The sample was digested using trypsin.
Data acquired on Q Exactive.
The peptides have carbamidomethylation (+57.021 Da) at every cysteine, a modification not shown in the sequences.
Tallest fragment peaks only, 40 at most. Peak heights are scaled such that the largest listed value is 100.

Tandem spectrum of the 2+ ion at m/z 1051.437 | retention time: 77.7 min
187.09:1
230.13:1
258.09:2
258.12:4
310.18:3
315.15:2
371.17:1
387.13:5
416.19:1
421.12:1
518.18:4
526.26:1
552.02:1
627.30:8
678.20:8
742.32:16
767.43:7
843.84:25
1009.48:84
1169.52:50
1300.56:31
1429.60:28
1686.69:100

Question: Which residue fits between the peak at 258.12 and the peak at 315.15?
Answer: The two peaks differ by 57.03; this matches glycine (G), residue mass 57.02.

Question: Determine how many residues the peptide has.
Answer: 18 residues long.

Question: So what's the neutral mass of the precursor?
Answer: Take the m/z, subtract 1.00728, multiply what remains by 2, and you get 2100.859 Da.

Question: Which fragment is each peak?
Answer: y2 +YK = 310.18, y4 +SE = 526.26, y5 +T = 627.30, y6 +N[Deamidated] = 742.32, y9 +PAV = 1009.48, y10 +C = 1169.52, y11 +M = 1300.56, y12 +E = 1429.60, y14 +PC = 1686.69, y14 2+ = 843.84, b2 +AW = 258.12, b3 +G = 315.15, b4 +T = 416.19, a2 = 230.13, PC internal = 258.09, PCE internal = 387.13, CEM internal = 421.12, PCEM internal = 518.18, PCEMC internal = 678.20

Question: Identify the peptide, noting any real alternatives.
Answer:
#1 AWGTPCEMCPAVN[Deamidated]TSEYK, probability 99%

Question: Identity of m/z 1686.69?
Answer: The peak at m/z 1686.69 belongs to y14, i.e. the last 14 residues (PCEMCPAVNTSEYK), charge 1+.

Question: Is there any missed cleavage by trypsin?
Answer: There are none.